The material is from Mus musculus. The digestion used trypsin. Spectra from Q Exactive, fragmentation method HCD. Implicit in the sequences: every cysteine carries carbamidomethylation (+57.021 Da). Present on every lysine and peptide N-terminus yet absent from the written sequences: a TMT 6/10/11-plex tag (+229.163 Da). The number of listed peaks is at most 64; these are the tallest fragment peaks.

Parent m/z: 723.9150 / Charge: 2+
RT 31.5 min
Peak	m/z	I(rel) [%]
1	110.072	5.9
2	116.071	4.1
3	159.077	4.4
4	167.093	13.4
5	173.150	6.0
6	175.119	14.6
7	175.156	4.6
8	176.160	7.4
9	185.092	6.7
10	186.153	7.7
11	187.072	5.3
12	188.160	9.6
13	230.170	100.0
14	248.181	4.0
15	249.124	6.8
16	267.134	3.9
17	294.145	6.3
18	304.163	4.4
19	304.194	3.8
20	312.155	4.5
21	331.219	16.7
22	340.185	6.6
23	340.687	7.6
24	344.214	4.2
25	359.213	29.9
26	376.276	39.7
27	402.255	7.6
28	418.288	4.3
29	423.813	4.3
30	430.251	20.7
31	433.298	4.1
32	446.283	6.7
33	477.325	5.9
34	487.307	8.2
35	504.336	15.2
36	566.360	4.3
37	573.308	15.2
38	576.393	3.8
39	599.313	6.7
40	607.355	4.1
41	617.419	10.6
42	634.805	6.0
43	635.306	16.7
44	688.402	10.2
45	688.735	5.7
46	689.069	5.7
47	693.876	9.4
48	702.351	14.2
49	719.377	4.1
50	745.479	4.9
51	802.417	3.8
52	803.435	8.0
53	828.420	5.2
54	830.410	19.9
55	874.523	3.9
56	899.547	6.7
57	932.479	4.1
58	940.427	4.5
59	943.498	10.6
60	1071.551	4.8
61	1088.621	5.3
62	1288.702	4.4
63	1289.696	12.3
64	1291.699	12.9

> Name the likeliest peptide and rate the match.
EAE[Methyl]EQLQK (probable)

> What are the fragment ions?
{"230.170": "cleaved tag", "331.219": "a1", "359.213": "b1", "376.276": "y1", "402.255": "a2", "430.251": "b2", "487.307": "y2-NH3", "504.336": "y2", "573.308": "b3", "617.419": "y3", "702.351": "b4", "745.479": "y4", "802.417": "a5", "830.410": "b5", "874.523": "y5", "943.498": "b6", "1071.551": "b7", "1088.621": "y7"}

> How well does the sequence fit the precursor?
Since the calculated m/z is 723.9139, the error works out to +1.6 ppm.

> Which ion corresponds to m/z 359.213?
m/z 359.213 is due to b1, that is, the first residue (E), charge 1+.

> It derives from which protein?
Plectin (Plec, Q9QXS1), residues 878 to 885.

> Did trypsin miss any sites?
There are none.